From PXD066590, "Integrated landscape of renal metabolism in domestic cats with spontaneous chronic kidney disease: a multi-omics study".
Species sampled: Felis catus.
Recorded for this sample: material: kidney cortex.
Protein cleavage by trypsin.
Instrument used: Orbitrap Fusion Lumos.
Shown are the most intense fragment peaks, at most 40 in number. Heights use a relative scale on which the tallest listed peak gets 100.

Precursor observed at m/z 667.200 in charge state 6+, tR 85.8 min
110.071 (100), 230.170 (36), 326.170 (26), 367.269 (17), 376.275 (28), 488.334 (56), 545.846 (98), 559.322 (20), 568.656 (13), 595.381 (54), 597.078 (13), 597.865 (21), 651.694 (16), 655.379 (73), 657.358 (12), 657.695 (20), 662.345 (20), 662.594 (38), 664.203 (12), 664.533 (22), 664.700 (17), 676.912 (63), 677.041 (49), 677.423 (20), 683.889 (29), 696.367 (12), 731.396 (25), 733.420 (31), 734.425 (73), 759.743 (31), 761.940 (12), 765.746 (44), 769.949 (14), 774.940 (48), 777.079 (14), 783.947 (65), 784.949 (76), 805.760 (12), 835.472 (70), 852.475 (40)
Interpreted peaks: immonium H (110.071), cleaved tag (230.170), internal PID (326.170), y2(2+) (367.269), y1 (376.275), y4(2+) (488.334), y5(2+) (545.846), b11(3+) (568.656), y6(2+) (595.381), b6(2+) (597.865), b7(2+) (655.379), y12(3+) (657.358), y12(3+) 13C (657.695), p-H2O(6+) (664.203), y7(2+) (676.912), b14(3+) (677.041), b8(2+) (683.889), b15(3+) (731.396), b9(2+) (733.420), y8(2+) (734.425), y15(3+) (765.746), b10-H2O(2+) (774.940), b16(3+) (777.079), b10(2+) (783.947), y9(2+) (784.949), y10(2+) (835.472), b11(2+) (852.475)
Possible peptides: {"[TMT6plex]-HEVLK[TMT6plex]EN[Deamidated]GVTHPIDYHTTDYVDEIK[TMT6plex]K[TMT6plex]": "98%"}
Theoretical neutral mass: 3997.1608 Da; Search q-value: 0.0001; Protein's organism: Felis catus; Neutral mass: 3997.156 Da; Residues whose order the peaks leave open: H1-E6, P12-D14, E23-I24